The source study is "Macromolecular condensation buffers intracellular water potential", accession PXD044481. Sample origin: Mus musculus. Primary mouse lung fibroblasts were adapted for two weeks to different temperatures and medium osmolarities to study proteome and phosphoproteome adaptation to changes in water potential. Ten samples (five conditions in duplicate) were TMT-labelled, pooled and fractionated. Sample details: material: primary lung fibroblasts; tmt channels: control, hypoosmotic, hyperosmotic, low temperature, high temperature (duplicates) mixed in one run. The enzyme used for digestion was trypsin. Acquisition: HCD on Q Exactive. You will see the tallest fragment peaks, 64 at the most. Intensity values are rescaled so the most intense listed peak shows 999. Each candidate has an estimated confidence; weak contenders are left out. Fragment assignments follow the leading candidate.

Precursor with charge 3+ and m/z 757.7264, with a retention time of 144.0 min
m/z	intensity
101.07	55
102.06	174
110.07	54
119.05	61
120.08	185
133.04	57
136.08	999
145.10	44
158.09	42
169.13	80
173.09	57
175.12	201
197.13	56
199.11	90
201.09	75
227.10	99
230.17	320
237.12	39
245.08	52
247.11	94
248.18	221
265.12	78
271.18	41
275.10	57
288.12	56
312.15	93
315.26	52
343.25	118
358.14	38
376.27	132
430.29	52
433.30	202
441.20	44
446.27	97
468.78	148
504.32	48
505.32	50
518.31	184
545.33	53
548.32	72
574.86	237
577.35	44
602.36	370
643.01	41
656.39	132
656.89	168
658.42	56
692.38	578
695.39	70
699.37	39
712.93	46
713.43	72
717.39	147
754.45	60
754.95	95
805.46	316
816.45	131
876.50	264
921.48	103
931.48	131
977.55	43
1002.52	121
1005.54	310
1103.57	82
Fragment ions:
imm Y: 136.08
b4: 692.38
y6: 602.36
cleaved tag: 230.17
b5: 805.46
b7: 1005.54
b6: 876.50
y1: 175.12
imm F: 120.08
imm E: 102.06
y7: 717.39
y8: 816.45
y9: 931.48
y10: 1002.52
b1: 343.25
y4: 446.27
int(YT-H2O): 247.11
y11: 1103.57
int(YT): 265.12
int(AE): 201.09
int(TA): 173.09
int(TAD): 288.12
b2: 430.29
a1: 315.26
b3: 577.35
int(TA-CO): 145.10
a7: 977.55
y1-NH3: 158.09
y2-NH3: 271.18
int(YT-CO): 237.12
Match: [+229.1629]-ISFDLAEYTADVDGVGTLR
Estimated confidence: 99%
Elemental formula: C98[13C]4H160N23[15N]O34 | Backbone bonds with an ion: 15 of 18 | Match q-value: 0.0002 | Taxon: Mus musculus | Order not fixed by the main ion series: G14-V15, G16-L18